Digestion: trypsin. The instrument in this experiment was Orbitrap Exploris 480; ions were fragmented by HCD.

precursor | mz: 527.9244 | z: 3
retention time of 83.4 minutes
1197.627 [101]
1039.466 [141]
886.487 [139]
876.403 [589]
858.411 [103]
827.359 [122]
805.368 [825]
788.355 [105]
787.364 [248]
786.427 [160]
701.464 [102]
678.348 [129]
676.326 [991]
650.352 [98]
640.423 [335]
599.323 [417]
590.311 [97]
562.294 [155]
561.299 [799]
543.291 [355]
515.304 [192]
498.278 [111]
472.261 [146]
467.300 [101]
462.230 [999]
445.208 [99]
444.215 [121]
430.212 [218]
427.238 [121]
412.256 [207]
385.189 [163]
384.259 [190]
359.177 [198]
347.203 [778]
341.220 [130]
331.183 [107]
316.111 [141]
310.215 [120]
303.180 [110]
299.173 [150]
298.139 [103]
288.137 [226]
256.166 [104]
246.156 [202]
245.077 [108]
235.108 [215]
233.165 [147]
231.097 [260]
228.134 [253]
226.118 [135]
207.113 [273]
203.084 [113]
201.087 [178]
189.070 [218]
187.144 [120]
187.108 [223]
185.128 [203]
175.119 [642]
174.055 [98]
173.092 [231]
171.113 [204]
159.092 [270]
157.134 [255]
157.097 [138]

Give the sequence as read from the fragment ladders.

The precursor's neutral mass is 1580.751 Da, given m/z 527.9244 and charge 3+.

In the y series, reading runs from the C-terminus and begins at water plus a proton (19.018):
y1 175.119: +156.101 = R
y2 246.156: +71.037 = A
y3 347.203: +101.047 = T
y4 462.230: +115.027 = D
y5 561.299: +99.069 = V
y6 676.326: +115.027 = D
y7 805.368: +129.042 = E
y8 876.403: +71.035 = A
y9 1039.466: +163.063 = Y
Remaining mass between the last y ion and MH+: 542.29 = a gap, not read here

Series: b; read from: N-terminus; start: a proton (1.007):
b2 189.070: +188.063 = a mass that would fit G + M, or S + T
b3 288.137: +99.067 = V
b4 359.177: +71.040 = A
b5 472.261: +113.084 = L/I
b6 543.291: +71.030 = A

So far the sequence reads [188.063 Da]VALAYAEDVDTAR, with masses in place of the unread parts. Mass does not tell L from I, so L stands for either.

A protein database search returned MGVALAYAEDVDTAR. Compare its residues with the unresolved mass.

MG accounts for the 188.063 gap (calc. 188.062).
The peptide's calculated mass is 1580.750 Da.

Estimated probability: 99%
Peak assignments: 462.230 y4 | 676.326 y6 | 805.368 y7 | 561.299 y5 | 347.203 y3 | 175.119 y1 | 876.403 y8 | 543.291 b6 | 207.113 internal AY-CO | 157.134 internal AL-CO | 228.134 internal GVA | 787.364 y7-H2O | 173.092 internal TA | 288.137 b3 | 189.070 b2 | 235.108 internal AY | 171.113 internal VA | 185.128 internal AL | 246.156 y2 | 359.177 b4 | 515.304 a6 | 201.087 internal AE | 472.261 b5 | 1039.466 y9 | 316.111 internal AED | 157.097 internal GV | 341.220 internal GVAL | 444.215 y4-H2O | 245.077 internal ED | 256.166 internal ALA | 445.208 y4-NH3